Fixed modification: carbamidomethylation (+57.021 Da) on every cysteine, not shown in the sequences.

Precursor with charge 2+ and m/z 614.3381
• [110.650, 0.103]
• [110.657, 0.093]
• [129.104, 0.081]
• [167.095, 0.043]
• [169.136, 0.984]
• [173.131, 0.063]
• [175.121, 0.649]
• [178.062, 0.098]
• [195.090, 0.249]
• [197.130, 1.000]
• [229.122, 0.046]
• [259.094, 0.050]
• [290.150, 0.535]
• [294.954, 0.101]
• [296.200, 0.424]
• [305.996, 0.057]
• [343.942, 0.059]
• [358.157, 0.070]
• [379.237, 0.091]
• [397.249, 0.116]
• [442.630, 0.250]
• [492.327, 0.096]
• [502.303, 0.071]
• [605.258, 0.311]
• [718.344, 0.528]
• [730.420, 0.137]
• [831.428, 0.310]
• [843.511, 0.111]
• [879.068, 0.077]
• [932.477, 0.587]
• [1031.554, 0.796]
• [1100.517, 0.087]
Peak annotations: 169.136 a2, 175.121 y1, 197.130 b2, 290.150 y2, 296.200 b3, 379.237 b4-H2O, 397.249 b4, 492.327 b5-H2O, 605.258 y5, 718.344 y6, 831.428 y7, 932.477 y8, 1031.554 y9
Call: PVVTLIAEDDR
Assignment confidence: 0.99
Modifications: none | Molecular formula: C53H90N14O19 | Monoisotopic mass: 1226.6507 Da | Explained intensity: 78% | Organism: Homo sapiens | Neutral mass: 1226.662 Da | Residues the ladder does not order: P1-V2, A7-D9

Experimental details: The sample was taken from Homo sapiens. Ions fragmented via HCD.